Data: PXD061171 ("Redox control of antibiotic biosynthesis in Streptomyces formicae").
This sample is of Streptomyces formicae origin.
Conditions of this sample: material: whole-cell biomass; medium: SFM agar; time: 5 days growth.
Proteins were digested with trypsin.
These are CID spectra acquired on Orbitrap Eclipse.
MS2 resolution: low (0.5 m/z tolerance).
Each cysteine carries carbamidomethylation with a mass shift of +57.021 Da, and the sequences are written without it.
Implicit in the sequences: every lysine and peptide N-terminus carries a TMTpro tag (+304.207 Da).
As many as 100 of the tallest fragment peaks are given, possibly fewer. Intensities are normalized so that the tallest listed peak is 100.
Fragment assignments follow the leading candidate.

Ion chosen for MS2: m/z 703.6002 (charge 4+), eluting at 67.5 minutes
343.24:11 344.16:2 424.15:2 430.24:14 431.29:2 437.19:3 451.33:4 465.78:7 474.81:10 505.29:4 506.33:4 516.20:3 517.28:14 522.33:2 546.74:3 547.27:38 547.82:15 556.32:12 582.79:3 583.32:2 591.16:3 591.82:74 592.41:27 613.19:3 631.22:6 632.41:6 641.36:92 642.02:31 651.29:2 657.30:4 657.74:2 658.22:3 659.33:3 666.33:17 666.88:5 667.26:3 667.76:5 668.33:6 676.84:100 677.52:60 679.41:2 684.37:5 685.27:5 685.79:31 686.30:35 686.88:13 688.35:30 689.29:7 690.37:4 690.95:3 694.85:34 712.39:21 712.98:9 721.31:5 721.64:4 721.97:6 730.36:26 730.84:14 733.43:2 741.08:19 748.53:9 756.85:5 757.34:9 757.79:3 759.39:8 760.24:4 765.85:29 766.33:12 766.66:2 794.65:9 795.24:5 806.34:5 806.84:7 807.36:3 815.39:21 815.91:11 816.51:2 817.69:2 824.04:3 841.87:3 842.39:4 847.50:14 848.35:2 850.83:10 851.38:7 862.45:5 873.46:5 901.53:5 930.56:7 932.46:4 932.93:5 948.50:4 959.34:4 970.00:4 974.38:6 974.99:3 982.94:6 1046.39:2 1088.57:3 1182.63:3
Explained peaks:
* 343.24 = y3 +PAR
* 430.24 = y4 +S
* 517.28 = y5 +S
* 688.35 = y7 +GN
* 759.39 = y8 +A
* 873.46 = y9 +N
* 1088.57 = y11 +NT
* 666.33 = y13++ +NE
* 694.85 = y14++ +G
* 765.85 = y16++ +AA
* 815.39 = y17++ +V
* 850.83 = y18++ +A
* 505.29 = b2 +SI
* 748.53 = b5 +ADG
* 847.50 = b6 +V
* 948.50 = b7 +T
* 474.81 = b7++
* 556.32 = b8++ +Y
* 591.82 = b9++ +A
* 641.36 = b10++ +V
* 676.84 = b11++ +A
* 741.08 = b13++ +AG
* 730.36 = y15++ or b5-H2O
* 431.29 = y4 isotope
* 689.29 = y7 isotope
* 760.24 = y8 isotope
* 848.35 = b6 isotope
Candidates, best first:
- SIADGVTYAVAAGNENTNAGNSSPAR: secure, 99%
Error: -1.4 ppm | Explained intensity: 51% | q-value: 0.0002 | From protein: Alkaline serine exoprotease A (KY5_1576, A0A291Q560) | Protein positions: 273-298 | Organism: Streptomyces formicae | Neutral mass: 2810.372 Da | Order not shown by the fragments: S1-I2, A3-G5, N14-E15, N16-T17, G20-N21, P24-R26